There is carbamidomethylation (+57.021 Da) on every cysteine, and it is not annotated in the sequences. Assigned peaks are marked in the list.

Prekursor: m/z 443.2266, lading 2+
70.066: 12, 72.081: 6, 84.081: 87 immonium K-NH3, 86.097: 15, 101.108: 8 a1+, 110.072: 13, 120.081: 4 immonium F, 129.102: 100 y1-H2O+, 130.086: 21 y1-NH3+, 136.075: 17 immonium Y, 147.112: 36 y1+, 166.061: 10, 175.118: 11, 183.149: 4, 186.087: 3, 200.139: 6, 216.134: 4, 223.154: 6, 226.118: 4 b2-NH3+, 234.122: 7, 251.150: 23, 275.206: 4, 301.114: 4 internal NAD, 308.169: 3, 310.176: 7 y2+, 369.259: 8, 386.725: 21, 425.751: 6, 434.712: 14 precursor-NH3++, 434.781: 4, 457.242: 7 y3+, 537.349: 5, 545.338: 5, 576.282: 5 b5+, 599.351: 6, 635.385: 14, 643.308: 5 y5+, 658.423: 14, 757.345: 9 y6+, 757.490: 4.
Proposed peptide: KNADFYK [0.99]
PTMs: none; Chemical formula: C41H60N10O12; Observed mass: 884.439 Da; Order not fixed by the main ion series: A3-D4

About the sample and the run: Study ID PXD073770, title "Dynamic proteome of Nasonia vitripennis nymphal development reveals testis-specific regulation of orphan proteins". The origin of the sample is Nasonia vitripennis. The protease here was trypsin. Mass spectrometer used: Q Exactive HF.